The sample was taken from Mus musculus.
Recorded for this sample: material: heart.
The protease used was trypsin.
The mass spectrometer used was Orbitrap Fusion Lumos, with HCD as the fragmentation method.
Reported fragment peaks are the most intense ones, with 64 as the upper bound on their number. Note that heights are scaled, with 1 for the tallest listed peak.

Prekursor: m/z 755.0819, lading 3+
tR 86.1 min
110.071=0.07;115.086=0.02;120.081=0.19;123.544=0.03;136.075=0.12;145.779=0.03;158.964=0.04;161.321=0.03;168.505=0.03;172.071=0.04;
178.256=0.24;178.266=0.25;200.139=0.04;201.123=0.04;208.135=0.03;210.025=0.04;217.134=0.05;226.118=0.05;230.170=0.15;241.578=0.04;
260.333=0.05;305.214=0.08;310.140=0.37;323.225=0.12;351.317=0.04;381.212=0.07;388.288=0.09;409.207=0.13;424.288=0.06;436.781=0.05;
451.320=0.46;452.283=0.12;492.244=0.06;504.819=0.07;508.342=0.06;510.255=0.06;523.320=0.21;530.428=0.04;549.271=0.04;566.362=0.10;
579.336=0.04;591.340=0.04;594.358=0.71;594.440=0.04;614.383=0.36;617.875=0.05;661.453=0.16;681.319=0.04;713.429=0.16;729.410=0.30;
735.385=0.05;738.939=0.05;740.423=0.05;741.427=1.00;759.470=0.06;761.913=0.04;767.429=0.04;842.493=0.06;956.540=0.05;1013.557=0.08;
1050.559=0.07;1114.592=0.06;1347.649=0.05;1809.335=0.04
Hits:
1. [+304.2071]-FAAFPPDVTGNLDYK[+304.2071] - 0.99
PTMs: a TMTpro tag on the N-terminus and a TMTpro tag on K15
Error: +2.5 ppm
Bonds covered: 11 of 14
Protein match: Myosin regulatory light chain 2, ventricular/cardiac muscle isoform (Myl2, P51667)
Location: 139-153
Specificity: one end was not made by the enzyme
Matched peaks:
m/z 120.081: immonium F
m/z 136.075: immonium Y
m/z 172.071: internal GN
m/z 201.123: internal VT
m/z 305.214: intact tag
m/z 310.140: internal PPD
m/z 409.207: internal PPDV
m/z 424.288: a1
m/z 451.320: y1
m/z 452.283: b1
m/z 510.255: internal PPDVT
m/z 523.320: b2
m/z 566.362: a3
m/z 594.358: b3
m/z 614.383: y2
m/z 713.429: a4
m/z 729.410: y3
m/z 741.427: b4
m/z 761.913: y11²⁺
m/z 842.493: y4
m/z 956.540: y5
m/z 1013.557: y6
m/z 1050.559: b7